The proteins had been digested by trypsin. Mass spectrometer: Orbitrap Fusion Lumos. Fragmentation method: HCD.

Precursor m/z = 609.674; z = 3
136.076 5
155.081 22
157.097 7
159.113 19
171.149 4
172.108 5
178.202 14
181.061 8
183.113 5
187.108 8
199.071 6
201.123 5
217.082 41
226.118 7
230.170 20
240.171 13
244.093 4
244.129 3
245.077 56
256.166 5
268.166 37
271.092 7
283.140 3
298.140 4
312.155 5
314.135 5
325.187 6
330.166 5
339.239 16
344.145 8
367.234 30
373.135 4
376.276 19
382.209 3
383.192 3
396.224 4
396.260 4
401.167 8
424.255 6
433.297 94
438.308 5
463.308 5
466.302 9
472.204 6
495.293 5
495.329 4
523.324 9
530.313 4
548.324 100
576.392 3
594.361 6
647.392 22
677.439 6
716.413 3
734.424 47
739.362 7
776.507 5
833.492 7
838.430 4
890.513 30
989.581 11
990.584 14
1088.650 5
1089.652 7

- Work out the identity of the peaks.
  [(376.276, "y1 +K[+229.1629]"), (433.297, "y2 +G"), (548.324, "y3 +D"), (647.392, "y4 +V"), (734.424, "y5 +S"), (833.492, "y6 +V"), (890.513, "y7 +G"), (989.581, "y8 +V"), (495.293, "y8++"), (1088.650, "y9 +V"), (245.077, "b2 +DE"), (344.145, "b3 +V"), (401.167, "b4 +G"), (472.204, "b5 +A"), (739.362, "b8 +PGI"), (838.430, "b9 +V"), (530.313, "y3-H2O"), (716.413, "y5-H2O"), (217.082, "a2"), (155.081, "internal-PG"), (157.097, "internal-VG"), (159.113, "internal-VS-CO"), (187.108, "internal-VS"), (226.118, "internal-GAP"), (244.129, "internal-GVS"), (256.166, "internal-VVG"), (268.166, "internal-PGI"), (283.140, "internal-GAPG"), (325.187, "internal-VGAP"), (367.234, "internal-PGIV"), (466.302, "internal-PGIVV"), (523.324, "internal-PGIVVG"), (230.170, "intact tag"), (1089.652, "y9 M+1")]

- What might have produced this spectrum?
  * DEVGAPGIVVGVSVDGK[+229.1629], 99%

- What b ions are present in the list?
  b2, b3, b4, b5, b8 and b9.